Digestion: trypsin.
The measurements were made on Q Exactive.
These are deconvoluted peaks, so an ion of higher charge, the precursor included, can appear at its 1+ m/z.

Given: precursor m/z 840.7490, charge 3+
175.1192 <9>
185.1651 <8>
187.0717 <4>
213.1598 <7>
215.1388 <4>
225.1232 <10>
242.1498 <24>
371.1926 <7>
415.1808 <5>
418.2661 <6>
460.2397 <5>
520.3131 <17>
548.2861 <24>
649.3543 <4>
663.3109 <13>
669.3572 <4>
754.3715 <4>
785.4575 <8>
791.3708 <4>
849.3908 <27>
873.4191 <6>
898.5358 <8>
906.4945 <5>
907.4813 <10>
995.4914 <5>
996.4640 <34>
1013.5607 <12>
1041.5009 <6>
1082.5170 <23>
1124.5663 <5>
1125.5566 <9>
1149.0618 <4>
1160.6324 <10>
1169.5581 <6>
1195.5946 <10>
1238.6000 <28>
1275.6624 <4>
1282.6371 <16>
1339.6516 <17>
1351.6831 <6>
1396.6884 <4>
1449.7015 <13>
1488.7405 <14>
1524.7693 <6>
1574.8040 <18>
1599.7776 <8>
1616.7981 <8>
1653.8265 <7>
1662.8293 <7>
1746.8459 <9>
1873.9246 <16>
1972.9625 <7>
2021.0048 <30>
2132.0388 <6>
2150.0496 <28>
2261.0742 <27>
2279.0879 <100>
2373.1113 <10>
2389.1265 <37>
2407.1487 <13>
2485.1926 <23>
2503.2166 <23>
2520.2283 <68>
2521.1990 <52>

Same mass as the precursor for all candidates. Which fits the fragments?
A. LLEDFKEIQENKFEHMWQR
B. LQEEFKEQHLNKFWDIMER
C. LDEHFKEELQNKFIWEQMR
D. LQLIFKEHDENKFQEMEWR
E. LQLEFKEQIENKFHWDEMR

B, LQEEFKEQHLNKFWDIMER.

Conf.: confident
Ion assignments: {"175.1192": "y1", "225.1232": "b2-NH3", "242.1498": "b2", "371.1926": "b3", "548.2861": "y4", "663.3109": "y5", "849.3908": "y6", "873.4191": "y13^2+", "996.4640": "y7", "1169.5581": "b9", "1238.6000": "y9", "1282.6371": "b10", "1351.6831": "y10", "1396.6884": "b11", "1488.7405": "y11", "1524.7693": "b12", "1599.7776": "y12-NH3", "1616.7981": "y12", "1653.8265": "b13-H2O", "1873.9246": "y14", "1972.9625": "b15", "2021.0048": "y15", "2132.0388": "y16-H2O", "2150.0496": "y16", "2261.0742": "y17-H2O", "2279.0879": "y17", "2389.1265": "y18-H2O", "2407.1487": "y18", "2520.2283": "precursor"}